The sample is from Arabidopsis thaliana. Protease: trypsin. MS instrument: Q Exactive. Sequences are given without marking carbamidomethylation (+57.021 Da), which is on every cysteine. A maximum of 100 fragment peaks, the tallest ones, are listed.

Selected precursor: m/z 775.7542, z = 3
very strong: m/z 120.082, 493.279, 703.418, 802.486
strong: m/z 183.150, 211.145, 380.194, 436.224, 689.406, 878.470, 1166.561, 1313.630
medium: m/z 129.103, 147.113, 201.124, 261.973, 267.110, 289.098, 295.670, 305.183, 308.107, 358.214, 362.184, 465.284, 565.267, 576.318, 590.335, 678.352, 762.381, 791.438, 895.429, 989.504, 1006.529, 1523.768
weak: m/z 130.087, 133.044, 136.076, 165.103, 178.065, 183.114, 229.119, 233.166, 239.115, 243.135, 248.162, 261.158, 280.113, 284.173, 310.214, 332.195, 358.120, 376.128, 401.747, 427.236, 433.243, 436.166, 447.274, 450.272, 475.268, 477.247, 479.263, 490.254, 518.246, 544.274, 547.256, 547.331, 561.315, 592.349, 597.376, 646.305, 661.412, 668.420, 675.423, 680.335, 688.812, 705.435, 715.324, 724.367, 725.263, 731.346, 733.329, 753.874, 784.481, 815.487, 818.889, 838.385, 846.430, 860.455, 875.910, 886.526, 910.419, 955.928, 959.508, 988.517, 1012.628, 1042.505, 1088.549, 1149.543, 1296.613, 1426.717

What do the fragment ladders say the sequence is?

Taking the precursor at m/z 775.7542 with its charge of 3+, we get a neutral mass of 2324.241 Da.

Here is the y series, read from the C-terminus and starting from water plus a proton (19.018):
y1 147.113: +128.095 = K
y2 248.162: +101.049 = T
y3 305.183: +57.021 = G
y4 436.224: +131.041 = M
y5 565.267: +129.043 = E
y6 678.352: +113.085 = L/I
y7 791.438: +113.086 = L/I
y8 878.470: +87.032 = S
y9 1006.529: +128.059 = Q
y10 1166.561: +160.032 = C(+57.02)
y11 1313.630: +147.069 = F
y12 1426.717: +113.087 = L/I
y13 1523.768: +97.051 = P
From the final y ion to the full peptide (MH+): 801.48 = a stretch that the mass alone does not identify

The b-ion series, read from the N-terminus, with a start of 1.007 (one proton):
b2 267.110: +266.103 = a mass that would fit E + H
b3 380.194: +113.084 = L/I
b4 493.279: +113.085 = L/I
b5 590.335: +97.056 = P
b6 703.418: +113.083 = L/I
b7 802.486: +99.068 = V
b9 1012.628: +210.142 = a mass that would fit L/I + P

Putting the steps together: [gap 266.103]LLPLVPLFCQSLLEMGTK. This is not a full sequence. Each L may be isoleucine.

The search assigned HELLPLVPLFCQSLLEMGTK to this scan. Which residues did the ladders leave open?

266.103 Da is HE, whose residues add up to 266.102.
Calculated mass 2324.227 Da; observed 2324.241 Da.

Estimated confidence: confident, 99%
Annotation:
802.49	b7
493.28	b4
120.08	immonium F
703.42	b6
211.15	internal LP
183.15	internal LP-CO
878.47	y8
380.19	b3
436.22	y4
1166.56	y10
1313.63	y11
565.27	y5
678.35	y6
267.11	b2
762.38	y13^2
305.18	y3
1006.53	y9
362.18	b3-H2O
358.21	internal PLF
791.44	y7
1523.77	y13
201.12	internal SL
989.50	y9-NH3
590.34	b5
147.11	y1
465.28	a4
308.11	internal FC
129.10	y1-H2O
289.10	internal CQ
295.67	b5^2
133.04	immonium C(cam)
675.42	a6
646.31	internal PLFCQ
1012.63	b9
518.25	internal PLFC
310.21	internal PLV
248.16	y2
547.26	y5-H2O
130.09	y1-NH3
1426.72	y12
401.75	b7^2
243.14	internal EL
450.27	b8^2
1149.54	y10-NH3
988.52	y9-H2O
475.27	b4-H2O
436.17	internal FCQ
280.11	internal FC-CO
860.46	y8-H2O
753.87	y13-NH3^2
784.48	b7-H2O
358.12	internal CQS-H2O
1296.61	y11-NH3
239.12	a2
183.11	internal SL-H2O
376.13	internal CQS